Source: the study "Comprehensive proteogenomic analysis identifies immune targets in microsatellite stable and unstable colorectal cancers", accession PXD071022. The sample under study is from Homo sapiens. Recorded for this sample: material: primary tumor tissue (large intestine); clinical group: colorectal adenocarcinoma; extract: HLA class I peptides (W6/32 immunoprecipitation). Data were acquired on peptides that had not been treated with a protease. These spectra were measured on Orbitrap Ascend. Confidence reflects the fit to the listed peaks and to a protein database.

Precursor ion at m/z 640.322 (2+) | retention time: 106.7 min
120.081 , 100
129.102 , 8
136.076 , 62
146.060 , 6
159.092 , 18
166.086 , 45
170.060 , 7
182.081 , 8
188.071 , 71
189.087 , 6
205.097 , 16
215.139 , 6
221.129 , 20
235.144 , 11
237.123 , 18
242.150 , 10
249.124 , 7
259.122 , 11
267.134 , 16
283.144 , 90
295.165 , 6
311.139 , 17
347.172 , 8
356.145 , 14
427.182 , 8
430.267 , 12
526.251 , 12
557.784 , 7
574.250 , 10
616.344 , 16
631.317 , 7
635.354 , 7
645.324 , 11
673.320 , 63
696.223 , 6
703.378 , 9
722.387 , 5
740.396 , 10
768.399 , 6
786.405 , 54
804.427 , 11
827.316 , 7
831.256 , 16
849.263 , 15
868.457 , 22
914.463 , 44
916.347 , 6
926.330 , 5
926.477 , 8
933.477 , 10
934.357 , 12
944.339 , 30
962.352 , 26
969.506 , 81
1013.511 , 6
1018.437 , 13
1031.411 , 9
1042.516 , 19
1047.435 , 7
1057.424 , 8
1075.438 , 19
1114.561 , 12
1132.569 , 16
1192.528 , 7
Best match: FYTSKLWSTF - secure, 99%
PTMs: none | Chemical formula: C64H86N12O16 | Theoretical neutral mass: 1278.6285 Da | Cleavages seen: 7 of 9 | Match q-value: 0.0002 | Precursor neutral mass: 1278.629 Da | Order taken from the database: S4-L6
Explained peaks:
ion	m/z
immonium F	120.08
a(2)	283.14
y(8)	969.51
immonium Y	136.08
y(1)	166.09
y(7)	868.46
immonium W	159.09
b(2)	311.14
y(2)	267.13
y(9)	1132.57
internal TSKL	430.27
b(9)	1114.56
b(6)	740.40
b(7)	926.48
b(9)++	557.78
prec-H2O++	631.32
y(2)-H2O	249.12
b(8)	1013.51
internal TS	189.09
b(6)-H2O	722.39
Probably mixed in: FPEEAVLQQAF/2 at m/z 639.82, with y(2) 237.12, b(5) 574.25, b(6) 673.32, b(7) 786.41, b(8) 914.46, b(9) 1042.52